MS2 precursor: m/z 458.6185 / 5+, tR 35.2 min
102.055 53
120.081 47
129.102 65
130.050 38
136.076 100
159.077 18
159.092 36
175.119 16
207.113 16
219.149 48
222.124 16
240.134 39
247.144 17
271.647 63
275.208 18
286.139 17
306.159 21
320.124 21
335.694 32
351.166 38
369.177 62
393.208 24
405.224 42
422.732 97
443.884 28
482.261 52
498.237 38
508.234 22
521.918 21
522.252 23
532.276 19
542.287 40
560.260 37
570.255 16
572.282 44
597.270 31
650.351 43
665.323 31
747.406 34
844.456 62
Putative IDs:
#1 (-17.03)-QKELEDAYWKDDDKHVMR: firm
Modifications: cyclisation to pyroglutamate on the N-terminus
Mass error: +1.3 ppm
Share of listed intensity explained: 59%
Backbone bonds with an ion: 15 of 17
Species: Homo sapiens
Neutral mass: 2288.056 Da
Residues the ladder does not order: Q1-K2
Ion assignments:
102.055 53 immonium E
120.081 47 ?
129.102 65 ?
130.050 38 ?
136.076 100 immonium Y
159.077 18 ?
159.092 36 immonium W
175.119 16 y1
207.113 16 ?
219.149 48 ?
222.124 16 b2-H2O
240.134 39 b2
247.144 17 ?
271.647 63 y4++
275.208 18 ?
286.139 17 ?
306.159 21 y2
320.124 21 ?
335.694 32 y5++
351.166 38 b3-H2O
369.177 62 b3
393.208 24 y6++
405.224 42 y3
422.732 97 ?
443.884 28 y10+++
482.261 52 b4
498.237 38 y11+++
508.234 22 y8++
521.918 21 y12+++
522.252 23 y12+++ isotope
532.276 19 ?
542.287 40 y4
560.260 37 y13+++
570.255 16 ?
572.282 44 y9++
597.270 31 ?
650.351 43 ?
665.323 31 y10++
747.406 34 ?
844.456 62 ?

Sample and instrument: The sample material stems from Homo sapiens. Recorded for this sample: strain: HEK293T; medium: DMEM with 10% fetal calf serum and 2 mM glutamine; method: Q Exactive, HCD, label-free. Cleaved with trypsin. The peptide ions were fragmented by HCD.